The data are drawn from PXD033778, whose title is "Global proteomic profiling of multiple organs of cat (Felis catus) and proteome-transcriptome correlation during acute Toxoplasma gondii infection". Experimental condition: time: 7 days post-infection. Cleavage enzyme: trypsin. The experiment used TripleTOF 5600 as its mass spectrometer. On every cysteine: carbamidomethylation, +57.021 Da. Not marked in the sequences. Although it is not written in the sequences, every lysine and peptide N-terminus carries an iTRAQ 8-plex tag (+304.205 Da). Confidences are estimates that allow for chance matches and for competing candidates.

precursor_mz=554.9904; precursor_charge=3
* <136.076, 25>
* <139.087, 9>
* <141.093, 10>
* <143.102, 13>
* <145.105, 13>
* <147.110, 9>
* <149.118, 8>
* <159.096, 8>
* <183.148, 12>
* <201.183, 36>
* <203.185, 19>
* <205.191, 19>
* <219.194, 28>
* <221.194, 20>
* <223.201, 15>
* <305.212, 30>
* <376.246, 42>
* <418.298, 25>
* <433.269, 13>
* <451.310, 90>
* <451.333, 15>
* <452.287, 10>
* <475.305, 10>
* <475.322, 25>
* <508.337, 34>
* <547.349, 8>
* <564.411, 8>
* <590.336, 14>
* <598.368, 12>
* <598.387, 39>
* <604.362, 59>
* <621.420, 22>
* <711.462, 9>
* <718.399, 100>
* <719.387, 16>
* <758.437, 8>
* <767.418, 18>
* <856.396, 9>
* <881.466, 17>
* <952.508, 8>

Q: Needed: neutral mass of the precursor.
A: M = (m/z − 1.00728) × 3 = 1661.949 Da.

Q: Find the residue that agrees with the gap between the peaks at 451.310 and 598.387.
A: Peak-to-peak difference 147.077; matches phenylalanine (F), residue mass 147.068.

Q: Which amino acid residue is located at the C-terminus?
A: That is lysine (K).

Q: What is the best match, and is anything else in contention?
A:
- AVEYNALFK (confidence 99%)

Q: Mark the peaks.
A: {"y1+": 451.310, "b3+": 604.362, "b1+": 376.246, "y2+": 598.387, "cleaved tag": 305.212, "b2+": 475.322, "Imm-Y": 136.076, "b4+": 767.418, "b5+": 881.466, "y3+": 711.462, "b6+": 952.508}